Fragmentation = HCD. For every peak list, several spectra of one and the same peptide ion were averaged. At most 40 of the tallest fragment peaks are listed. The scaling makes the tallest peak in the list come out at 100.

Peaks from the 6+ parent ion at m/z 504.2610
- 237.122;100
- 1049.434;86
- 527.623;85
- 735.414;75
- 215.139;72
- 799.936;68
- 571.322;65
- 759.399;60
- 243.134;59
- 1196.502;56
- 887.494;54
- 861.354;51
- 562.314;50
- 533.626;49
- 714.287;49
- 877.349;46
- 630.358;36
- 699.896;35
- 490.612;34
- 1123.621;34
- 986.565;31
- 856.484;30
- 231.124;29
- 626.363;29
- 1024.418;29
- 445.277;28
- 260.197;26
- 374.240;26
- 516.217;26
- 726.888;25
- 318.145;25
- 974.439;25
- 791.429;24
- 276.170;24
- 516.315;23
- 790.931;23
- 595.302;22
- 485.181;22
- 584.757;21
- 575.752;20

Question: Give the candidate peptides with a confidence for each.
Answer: ATYTQTHMDFIIEAFKHVKENAANIK
Match probability: 99%

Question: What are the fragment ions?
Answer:
215.139: internal IE-CO
243.134: internal IE
260.197: y2
276.170: internal FK
318.145: b3-H2O
374.240: y3
445.277: y4
485.181: internal THMD
490.612: y13+++
516.217: b9-H2O++
516.315: y5
533.626: y14+++
562.314: y10++
571.322: y15+++
626.363: y11++
630.358: y6
699.896: y12++
735.414: y13++
759.399: y7
790.931: y14-H2O++
791.429: y14-NH3++
799.936: y14++
856.484: y15++
887.494: y8
986.565: y9
1049.434: b9
1123.621: y10
1196.502: b10

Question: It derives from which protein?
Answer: Tryptophanase (tnaA, P0A853), residues 425 to 450.

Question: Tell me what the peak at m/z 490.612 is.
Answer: m/z 490.612 is assigned as y13+++, that is, the last 13 residues (AFKHVKENAANIK), charge 3+.

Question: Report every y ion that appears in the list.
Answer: y2, y3, y4, y5, y6, y7, y8, y9, y10, y11, y12, y13, y14 and y15.

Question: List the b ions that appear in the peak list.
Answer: b9 and b10.